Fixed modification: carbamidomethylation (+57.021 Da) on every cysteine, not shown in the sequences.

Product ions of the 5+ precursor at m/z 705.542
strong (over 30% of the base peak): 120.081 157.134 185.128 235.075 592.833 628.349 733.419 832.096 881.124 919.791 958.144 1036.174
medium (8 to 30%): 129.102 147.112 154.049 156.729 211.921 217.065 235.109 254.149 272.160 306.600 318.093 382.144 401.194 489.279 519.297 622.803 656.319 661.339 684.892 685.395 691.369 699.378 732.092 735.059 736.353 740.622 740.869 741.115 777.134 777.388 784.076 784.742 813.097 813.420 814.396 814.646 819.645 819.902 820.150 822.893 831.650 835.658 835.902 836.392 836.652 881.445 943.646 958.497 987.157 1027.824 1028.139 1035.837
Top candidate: ALSMFSDDFGSFM(+15.99)RPHSEPLAFPARPGGAGNIK, 50% / ALSM(+15.99)FSDDFGSFMRPHSEPLAFPARPGGAGNIK, 35%
The site of the modification is ambiguous.
Taxon: Homo sapiens
Precursor neutral mass: 3522.674 Da
Ions assigned, assuming the first: 147.112 [y(1) +K] | 519.297 [y(11)++] | 592.833 [y(12)++ +F] | 628.349 [y(13)++ +A] | 684.892 [y(14)++ +L] | 733.419 [y(15)++ +P] | 489.279 [y(15)+++] | 958.497 [y(19)++] | 691.369 [y(20)+++ +R] | 185.128 [b(2) +AL] | 272.160 [b(3) +S] | 129.102 [y(1)-H2O] | 254.149 [b(3)-H2O] | 157.134 [a(2)] | 318.093 [SDD internal] | 382.144 [SFM(+15.99) internal] | 401.194 [M(+15.99)RP internal] | 120.081 [immonium F] | 685.395 [y(14)++ M+1]

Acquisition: Species sampled: Homo sapiens. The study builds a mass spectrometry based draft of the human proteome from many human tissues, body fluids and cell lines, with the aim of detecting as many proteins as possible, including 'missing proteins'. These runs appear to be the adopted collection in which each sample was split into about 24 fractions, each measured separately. Peptides were produced with trypsin as the protease. For these spectra the fragmentation method was HCD.